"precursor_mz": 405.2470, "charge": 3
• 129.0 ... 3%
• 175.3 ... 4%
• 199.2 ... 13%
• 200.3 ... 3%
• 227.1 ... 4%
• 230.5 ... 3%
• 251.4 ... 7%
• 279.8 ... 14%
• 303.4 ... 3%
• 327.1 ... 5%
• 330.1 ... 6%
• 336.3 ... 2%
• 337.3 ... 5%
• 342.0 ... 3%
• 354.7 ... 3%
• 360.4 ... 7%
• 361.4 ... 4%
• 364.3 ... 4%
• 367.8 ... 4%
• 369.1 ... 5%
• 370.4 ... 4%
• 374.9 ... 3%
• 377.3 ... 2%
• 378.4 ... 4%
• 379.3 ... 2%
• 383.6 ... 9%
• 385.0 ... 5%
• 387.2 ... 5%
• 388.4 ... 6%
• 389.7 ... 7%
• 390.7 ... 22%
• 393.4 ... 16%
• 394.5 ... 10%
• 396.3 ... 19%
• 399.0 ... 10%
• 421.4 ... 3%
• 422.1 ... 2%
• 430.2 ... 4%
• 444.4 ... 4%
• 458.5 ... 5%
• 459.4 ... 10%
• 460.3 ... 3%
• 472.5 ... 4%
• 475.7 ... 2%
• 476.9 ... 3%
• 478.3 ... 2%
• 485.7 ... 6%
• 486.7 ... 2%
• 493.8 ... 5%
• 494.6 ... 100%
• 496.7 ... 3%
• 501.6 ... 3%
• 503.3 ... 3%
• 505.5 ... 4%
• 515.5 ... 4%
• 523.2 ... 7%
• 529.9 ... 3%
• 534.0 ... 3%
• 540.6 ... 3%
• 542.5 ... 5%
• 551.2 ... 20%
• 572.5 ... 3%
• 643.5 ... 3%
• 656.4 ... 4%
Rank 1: LIKEGDVVK[Carbamidomethyl]R
Conf.: medium
Observed mass: 1212.719 Da
Assignments:
m/z 494.6: y8^2+
m/z 551.2: y9^2+
m/z 279.8: y4^2+
m/z 199.2: a2
m/z 459.4: y3
m/z 360.4: y2
m/z 227.1: b2
m/z 460.3: y3 isotope

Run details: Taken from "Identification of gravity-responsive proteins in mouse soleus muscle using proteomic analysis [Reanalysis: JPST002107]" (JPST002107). The specimen is from Mus musculus. The digest was prepared with trypsin. Acquisition details: instrument LTQ Orbitrap Elite, fragmentation CID. Fragment tolerance: 0.5 m/z.